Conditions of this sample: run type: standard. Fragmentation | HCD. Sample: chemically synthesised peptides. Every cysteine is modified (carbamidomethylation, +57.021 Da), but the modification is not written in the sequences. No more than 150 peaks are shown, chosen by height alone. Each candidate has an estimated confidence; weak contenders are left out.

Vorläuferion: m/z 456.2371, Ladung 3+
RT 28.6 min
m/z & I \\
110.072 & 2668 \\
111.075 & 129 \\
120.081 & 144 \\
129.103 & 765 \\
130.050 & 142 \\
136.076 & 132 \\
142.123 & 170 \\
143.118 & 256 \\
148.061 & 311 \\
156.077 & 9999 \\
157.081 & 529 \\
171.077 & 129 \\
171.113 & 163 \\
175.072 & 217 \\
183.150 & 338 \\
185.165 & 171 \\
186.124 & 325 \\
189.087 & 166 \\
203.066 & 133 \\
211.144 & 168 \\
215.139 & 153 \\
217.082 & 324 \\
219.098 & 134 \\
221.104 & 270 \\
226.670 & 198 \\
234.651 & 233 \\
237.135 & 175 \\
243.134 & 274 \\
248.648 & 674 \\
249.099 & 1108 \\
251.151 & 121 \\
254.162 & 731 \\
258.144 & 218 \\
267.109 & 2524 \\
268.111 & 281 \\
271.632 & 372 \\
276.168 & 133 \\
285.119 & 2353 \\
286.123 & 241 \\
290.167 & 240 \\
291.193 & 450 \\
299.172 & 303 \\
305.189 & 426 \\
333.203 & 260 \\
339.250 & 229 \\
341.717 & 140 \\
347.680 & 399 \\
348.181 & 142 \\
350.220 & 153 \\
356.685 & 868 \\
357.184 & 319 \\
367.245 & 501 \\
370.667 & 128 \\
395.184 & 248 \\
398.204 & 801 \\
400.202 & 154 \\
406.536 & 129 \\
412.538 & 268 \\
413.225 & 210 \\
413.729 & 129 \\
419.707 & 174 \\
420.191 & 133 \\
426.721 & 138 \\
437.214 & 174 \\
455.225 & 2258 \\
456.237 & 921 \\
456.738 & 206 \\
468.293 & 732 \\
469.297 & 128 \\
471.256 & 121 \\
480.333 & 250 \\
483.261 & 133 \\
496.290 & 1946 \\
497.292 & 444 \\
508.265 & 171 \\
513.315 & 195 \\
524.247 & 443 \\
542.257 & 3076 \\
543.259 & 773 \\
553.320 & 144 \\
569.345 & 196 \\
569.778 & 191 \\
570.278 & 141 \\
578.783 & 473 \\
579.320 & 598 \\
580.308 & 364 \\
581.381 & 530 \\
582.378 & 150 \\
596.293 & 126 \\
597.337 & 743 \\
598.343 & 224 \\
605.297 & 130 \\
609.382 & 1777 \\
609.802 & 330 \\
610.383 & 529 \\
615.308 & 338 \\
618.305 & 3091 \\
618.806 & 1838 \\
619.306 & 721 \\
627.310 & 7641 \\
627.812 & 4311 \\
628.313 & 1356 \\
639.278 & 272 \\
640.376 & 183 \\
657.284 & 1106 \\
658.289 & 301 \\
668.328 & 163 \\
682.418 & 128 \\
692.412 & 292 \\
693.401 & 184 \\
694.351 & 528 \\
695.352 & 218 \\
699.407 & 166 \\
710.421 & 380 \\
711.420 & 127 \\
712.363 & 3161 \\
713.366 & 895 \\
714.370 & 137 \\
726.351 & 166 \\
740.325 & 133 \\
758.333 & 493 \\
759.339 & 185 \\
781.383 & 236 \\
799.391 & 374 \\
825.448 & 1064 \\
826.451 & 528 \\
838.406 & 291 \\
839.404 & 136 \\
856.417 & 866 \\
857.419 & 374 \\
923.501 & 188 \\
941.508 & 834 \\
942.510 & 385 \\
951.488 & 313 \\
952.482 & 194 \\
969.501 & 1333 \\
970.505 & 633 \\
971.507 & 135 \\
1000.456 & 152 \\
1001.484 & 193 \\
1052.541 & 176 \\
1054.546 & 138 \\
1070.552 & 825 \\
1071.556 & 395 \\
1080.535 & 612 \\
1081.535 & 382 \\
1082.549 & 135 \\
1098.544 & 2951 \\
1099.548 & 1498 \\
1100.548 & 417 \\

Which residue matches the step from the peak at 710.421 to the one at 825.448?
The gap is 115.027, which matches aspartate (D), residue mass 115.027.

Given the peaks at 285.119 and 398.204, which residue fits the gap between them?
Gap: 113.085 | Match: leucine or isoleucine (L/I) | Residue mass: 113.084

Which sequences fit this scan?
LPRLETDSGLEH
Conf.: almost certain
Alternative assignments: -

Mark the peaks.
y1 156.077, y2 285.119, y3 398.204, y5 542.257, y5^2 271.632, y6 657.284, y7 758.333, y9 1000.456, y10^2 578.783, y11^2 627.310, b2 211.144, b3 367.245, b4 480.333, b5^2 305.189, b6 710.421, b7 825.448, b7^2 413.225, b9 969.501, y2-H2O 267.109, y4-H2O 437.214, y5-H2O 524.247, y6-H2O 639.278, y7-H2O 740.325, y7-H2O^2 370.667, y10-H2O^2 569.778, y11-H2O^2 618.305, b3-NH3 350.220, b6-H2O 692.412, b9-H2O 951.488, a2 183.150, a3 339.250, a9 941.508, prec^3 456.237, internal GL-CO 143.118, internal GL 171.113, internal DS-CO 175.072, internal TD-CO 189.087, internal DS 203.066, internal LE-CO 215.139, internal TD 217.082, internal LE 243.134, internal PR 254.162, internal SGL 258.144, internal PRLE 496.290, internal PRLET 597.337, internal PRLETD 712.363, H immonium 110.072, H immonium isotope 111.075, y1 isotope 157.081, y2-H2O isotope 268.111, y2 isotope 286.123, b7^2 isotope 413.729, internal PRLE isotope 497.292, y5 isotope 543.259, y10-H2O^2 isotope 570.278, internal PRLET isotope 598.343, y11-H2O^2 isotope 618.806, y11-H2O^2 2nd isotope 619.306, y11^2 isotope 627.812, y11^2 2nd isotope 628.313, y6 isotope 658.289, b6 isotope 711.420, internal PRLETD isotope 713.366, internal PRLETD 2nd isotope 714.370, y7 isotope 759.339, b7 isotope 826.451, a9 isotope 942.510, b9 isotope 970.505, b9 2nd isotope 971.507

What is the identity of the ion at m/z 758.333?
Ion y7 is the peak at m/z 758.333: the last 7 residues (TDSGLEH), charge 1+.